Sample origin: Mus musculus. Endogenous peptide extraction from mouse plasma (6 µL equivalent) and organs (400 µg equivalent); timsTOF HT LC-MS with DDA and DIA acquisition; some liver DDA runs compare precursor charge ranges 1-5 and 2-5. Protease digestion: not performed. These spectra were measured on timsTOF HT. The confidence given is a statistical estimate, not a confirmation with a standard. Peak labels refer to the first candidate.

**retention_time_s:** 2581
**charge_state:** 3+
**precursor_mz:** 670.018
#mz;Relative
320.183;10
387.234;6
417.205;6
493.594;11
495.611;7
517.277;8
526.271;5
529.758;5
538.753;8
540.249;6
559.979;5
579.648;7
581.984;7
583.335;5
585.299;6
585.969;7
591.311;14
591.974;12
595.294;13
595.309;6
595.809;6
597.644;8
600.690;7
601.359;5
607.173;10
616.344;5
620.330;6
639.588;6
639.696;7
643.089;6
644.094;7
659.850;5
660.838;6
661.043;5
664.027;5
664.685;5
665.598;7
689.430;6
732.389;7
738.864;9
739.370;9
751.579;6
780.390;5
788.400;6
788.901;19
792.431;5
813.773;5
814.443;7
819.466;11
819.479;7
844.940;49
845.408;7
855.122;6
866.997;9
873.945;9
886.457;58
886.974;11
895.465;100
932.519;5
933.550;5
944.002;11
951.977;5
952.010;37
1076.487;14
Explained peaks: {"y3": 320.183, "y7": 819.479, "b10": 1076.487, "b10++": 538.753, "b11++": 595.294, "b13++": 738.864, "b14++": 788.400, "b15++": 844.940, "b16++": 895.465, "b17++": 952.010, "b16-H2O++": 886.457, "b13++ M+1": 739.370}
Putative peptide: GWRPGSGYTNIMRVLTIS [0.90]
Modified residues: none; Formula: C89H142N26O25S; Calculated mass: 2007.0360 Da; Species: Mus musculus